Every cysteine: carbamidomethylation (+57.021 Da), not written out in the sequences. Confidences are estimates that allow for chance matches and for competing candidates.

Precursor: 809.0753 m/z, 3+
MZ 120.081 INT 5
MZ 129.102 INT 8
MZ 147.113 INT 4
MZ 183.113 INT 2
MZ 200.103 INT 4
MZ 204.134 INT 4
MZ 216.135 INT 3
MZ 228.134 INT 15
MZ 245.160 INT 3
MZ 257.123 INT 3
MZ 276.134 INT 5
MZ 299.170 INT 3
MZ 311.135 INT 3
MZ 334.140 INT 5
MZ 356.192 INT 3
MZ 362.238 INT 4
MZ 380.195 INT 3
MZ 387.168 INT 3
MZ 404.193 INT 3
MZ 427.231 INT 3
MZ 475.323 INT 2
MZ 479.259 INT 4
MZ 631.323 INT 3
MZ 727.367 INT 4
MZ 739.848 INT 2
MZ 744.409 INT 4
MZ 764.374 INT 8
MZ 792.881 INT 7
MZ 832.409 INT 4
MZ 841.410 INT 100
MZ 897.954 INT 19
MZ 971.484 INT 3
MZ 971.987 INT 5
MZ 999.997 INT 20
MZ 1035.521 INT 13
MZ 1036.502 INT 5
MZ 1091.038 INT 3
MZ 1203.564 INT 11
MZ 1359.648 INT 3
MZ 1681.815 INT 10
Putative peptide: GAVQAGFLPGPAGVPREGSGTGEEGK [good, 90%]
Modified residues: none
Backbone bonds with an ion: 12 of 25
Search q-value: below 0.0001
Organism: Mus musculus
Measured neutral mass: 2424.204 Da
Order not fixed by the main ion series: G1-V3, P11-A12, G13-V14, P15-E24
Matched peaks:
ion	m/z
imm(F)	120.081
y1-H2O	129.102
y1	147.113
int. QA	200.103
y2	204.134
b3	228.134
int. QAG	257.123
int. AGF	276.134
int. AVQ	299.170
b4	356.192
int. PGPAG	380.195
int. QAGF	404.193
b5	427.231
int. PGPAGV	479.259
b7	631.323
b8	744.409
y16++	764.374
y17++	792.881
y18-H2O++	832.409
y18++	841.410
y19++	897.954
y20++	971.484
y20++ M+1	971.987
y21++	999.997
y22++	1035.521
y23-NH3++	1091.038
y12	1203.564
y14	1359.648
y18	1681.815

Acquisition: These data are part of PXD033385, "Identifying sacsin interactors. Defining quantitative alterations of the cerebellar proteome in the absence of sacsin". Species listed for the study: Homo sapiens and Mus musculus. The sample: strain: C57BL/6; material: cerebellum; genotype: wild type; extract: whole tissue lysate (8 M urea); method: Orbitrap Exploris 480. Protease used: trypsin. The technique used to fragment the peptides was HCD.